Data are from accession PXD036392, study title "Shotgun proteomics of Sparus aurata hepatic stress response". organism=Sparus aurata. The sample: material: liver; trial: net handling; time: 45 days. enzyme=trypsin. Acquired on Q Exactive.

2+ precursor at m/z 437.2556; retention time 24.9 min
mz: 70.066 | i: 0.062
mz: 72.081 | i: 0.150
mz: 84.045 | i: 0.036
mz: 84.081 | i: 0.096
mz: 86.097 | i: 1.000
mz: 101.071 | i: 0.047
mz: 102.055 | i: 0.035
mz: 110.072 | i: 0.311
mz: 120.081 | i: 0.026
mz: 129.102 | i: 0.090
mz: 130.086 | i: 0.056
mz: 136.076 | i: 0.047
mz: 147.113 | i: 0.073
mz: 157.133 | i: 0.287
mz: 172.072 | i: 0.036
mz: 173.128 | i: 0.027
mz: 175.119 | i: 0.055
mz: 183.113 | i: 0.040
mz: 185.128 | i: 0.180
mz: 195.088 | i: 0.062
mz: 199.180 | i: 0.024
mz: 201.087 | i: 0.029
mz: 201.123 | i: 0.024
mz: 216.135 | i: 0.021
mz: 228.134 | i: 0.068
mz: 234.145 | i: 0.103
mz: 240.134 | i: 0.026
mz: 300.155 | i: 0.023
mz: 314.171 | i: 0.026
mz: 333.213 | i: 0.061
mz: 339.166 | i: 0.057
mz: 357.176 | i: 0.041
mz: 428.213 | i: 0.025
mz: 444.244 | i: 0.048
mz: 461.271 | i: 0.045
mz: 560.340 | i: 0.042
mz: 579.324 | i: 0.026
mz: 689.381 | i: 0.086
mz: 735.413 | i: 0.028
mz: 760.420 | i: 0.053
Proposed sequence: LAEVQVSK [secure]
Monoisotopic mass: 872.4967 Da
Precursor mass error: -0.1 ppm
Bond coverage: 7 of 7
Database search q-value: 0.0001
Precursor neutral mass: 872.497 Da
Stretches of unproven order: none
Assigned peaks: immonium V = 72.081, immonium E-H2O = 84.045, immonium K-NH3 = 84.081, immonium L/I = 86.097, immonium Q = 101.071, immonium E = 102.055, y1-H2O = 129.102, y1-NH3 = 130.086, y1 = 147.113, a2 = 157.133, b2 = 185.128, internal-AE = 201.087, y2-H2O = 216.135, internal-VQ = 228.134, y2 = 234.145, internal-AEV = 300.155, b3 = 314.171, y3 = 333.213, internal-EVQ-H2O = 339.166, internal-EVQ = 357.176, internal-AEVQ = 428.213, y4-NH3 = 444.244, y4 = 461.271, y5 = 560.340, y6 = 689.381, y7 = 760.420